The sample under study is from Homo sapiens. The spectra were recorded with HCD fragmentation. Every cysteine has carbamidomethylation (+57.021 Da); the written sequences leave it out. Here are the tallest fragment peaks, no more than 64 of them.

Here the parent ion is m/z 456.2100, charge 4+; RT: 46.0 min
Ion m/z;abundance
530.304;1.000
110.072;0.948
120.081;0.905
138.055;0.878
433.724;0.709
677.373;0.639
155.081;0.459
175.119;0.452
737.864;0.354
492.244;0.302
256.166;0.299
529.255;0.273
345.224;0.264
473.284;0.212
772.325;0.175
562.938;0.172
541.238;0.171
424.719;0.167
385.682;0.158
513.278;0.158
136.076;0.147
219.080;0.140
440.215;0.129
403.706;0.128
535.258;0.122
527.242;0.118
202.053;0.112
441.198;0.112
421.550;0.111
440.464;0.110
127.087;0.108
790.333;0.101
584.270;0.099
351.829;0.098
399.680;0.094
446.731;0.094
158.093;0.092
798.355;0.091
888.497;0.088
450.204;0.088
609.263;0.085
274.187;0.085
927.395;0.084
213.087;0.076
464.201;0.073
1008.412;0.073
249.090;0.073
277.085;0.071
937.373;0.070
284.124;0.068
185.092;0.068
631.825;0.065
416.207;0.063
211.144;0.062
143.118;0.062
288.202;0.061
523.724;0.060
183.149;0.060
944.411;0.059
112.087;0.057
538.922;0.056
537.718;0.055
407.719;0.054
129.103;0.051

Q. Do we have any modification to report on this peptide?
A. Yes (oxidation on M2).

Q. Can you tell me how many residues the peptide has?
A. Residues: 15.

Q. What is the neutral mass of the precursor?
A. Evaluating 4 × (m/z − 1.00728) gives 1820.811 Da.

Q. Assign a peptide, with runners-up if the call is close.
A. AM(ox)EPDREYHFGQAVR
Certainty: probable, 90%

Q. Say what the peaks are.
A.
Imm-H	110.07
Imm-R-NH3	112.09
Imm-F	120.08
Imm-Y	136.08
b2-CH4SO	155.08
y1-NH3	158.09
y1	175.12
internal PD-CO	185.09
internal PD	213.09
b2	219.08
internal M(ox)E-CO	249.09
y2	274.19
internal M(ox)E	277.09
b3-CH4SO	284.12
y3	345.22
y7^2+	407.72
y10^3+	421.55
precursor-CH4SO^4+	440.22
precursor-CH4SO^4+ 13C	440.46
y4	473.28
y12^3+	492.24
y5-NH3	513.28
y5	530.30
y13^3+	535.26
y14^3+	584.27
y10^2+	631.83
y6	677.37
y12^2+	737.86
internal PDREYH	798.36
b8-CH4SO	944.41
b8	1008.41

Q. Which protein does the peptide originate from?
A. Complement factor H (CFH, P08603), residues 161 to 175.